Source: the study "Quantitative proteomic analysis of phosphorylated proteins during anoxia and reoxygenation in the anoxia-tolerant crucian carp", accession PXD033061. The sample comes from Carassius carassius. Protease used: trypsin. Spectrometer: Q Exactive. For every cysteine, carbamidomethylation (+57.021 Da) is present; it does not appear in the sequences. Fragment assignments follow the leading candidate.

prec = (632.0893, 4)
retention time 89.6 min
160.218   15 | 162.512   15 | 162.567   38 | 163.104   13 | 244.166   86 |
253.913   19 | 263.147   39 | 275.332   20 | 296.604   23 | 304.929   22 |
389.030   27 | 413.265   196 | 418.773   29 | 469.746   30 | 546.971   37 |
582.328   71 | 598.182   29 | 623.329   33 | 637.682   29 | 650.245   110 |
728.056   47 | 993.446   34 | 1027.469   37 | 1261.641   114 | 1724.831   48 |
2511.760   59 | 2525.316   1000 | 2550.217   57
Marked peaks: 244.166: y2 +PK; 263.147: b4 2+; 469.746: b8 2+
Best match: RRPDENAVAHFFRTIVSPSTPK, 0.60